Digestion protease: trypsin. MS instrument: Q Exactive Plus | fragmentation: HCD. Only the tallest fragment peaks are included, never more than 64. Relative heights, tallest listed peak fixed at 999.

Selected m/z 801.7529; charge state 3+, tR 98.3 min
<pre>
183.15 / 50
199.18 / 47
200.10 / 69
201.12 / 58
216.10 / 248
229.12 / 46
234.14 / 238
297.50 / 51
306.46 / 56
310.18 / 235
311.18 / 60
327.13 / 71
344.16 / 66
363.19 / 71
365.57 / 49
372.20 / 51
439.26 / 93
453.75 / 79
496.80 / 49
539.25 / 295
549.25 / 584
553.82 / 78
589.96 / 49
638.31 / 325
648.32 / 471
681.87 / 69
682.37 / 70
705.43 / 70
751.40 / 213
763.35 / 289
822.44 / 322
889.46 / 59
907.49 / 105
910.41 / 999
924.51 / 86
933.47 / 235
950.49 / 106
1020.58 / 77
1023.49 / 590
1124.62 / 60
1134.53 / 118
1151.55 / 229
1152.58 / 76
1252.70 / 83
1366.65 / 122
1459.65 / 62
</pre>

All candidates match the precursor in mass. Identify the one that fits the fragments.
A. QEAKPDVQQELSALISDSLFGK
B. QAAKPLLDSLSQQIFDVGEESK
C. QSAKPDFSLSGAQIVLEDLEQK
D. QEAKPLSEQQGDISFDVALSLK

B, sequence QAAKPLLDSLSQQIFDVGEESK. Matched fragment ions of the b and y series: 0 for A, 13 for B, 1 for C and 0 for D.

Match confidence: 99%
Assigned peaks: {"y8": 910.41, "y9": 1023.49, "y5": 549.25, "y6": 648.32, "y7": 763.35, "int. SQ": 216.10, "y2": 234.14, "y10": 1151.55, "y12": 1366.65, "y10-NH3": 1134.53, "b9-NH3": 907.49, "int. PLLD": 439.26, "b9": 924.51, "b12": 1252.70, "b9-H2O++": 453.75, "b11-H2O++": 553.82, "b10-NH3": 1020.58, "y3": 363.19, "b13-NH3++": 682.37, "b7-NH3": 705.43, "b2": 200.10, "b13-H2O++": 681.87, "int. SQQ": 344.16, "b11": 1124.62, "int. SL": 201.12, "int. LD": 229.12}